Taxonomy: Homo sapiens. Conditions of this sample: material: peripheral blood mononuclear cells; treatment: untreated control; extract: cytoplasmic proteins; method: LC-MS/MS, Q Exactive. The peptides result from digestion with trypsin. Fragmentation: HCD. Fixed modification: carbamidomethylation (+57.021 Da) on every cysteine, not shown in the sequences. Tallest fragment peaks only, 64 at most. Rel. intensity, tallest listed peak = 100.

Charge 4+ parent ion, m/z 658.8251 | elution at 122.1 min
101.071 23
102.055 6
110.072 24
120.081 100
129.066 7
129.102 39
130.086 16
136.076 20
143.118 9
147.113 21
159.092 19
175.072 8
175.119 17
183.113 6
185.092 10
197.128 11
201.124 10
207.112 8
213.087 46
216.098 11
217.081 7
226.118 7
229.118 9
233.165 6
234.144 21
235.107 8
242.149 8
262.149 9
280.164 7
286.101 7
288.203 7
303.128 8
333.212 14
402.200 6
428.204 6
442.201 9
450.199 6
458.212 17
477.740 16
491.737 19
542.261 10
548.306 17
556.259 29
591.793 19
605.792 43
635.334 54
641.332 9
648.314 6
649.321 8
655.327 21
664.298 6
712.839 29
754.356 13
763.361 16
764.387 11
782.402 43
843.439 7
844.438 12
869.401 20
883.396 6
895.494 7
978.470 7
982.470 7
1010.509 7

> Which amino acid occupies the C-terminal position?
K (lysine).

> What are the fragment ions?
147.11	y1
234.14	y2
333.21	y3
548.31	y5
635.33	y6
782.40	y7
895.49	y8
1010.51	y9
458.21	b3
883.40	b6
442.20	b6++
982.47	b7
491.74	b7++
556.26	b8++
605.79	b9++
655.33	b10++
712.84	b11++
763.36	b12++
869.40	b14++
129.10	y1-H2O
130.09	y1-NH3
764.39	y7-H2O
754.36	b12-H2O++
175.07	int(SS)
185.09	int(PD-CO)
201.12	int(VE-CO)
207.11	int(FS-CO)
213.09	int(PD)
216.10	int(SQ)
217.08	int(DT)
229.12	int(VE)
235.11	int(FS)
303.13	int(SSQ)
402.20	int(SSQV)
450.20	int(FSSQ)
101.07	immonium Q
102.06	immonium E
110.07	immonium H
120.08	immonium F
159.09	immonium W

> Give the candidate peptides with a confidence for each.
RWDKCHVEVVDTPDIFSSQVSK (very high, 99%)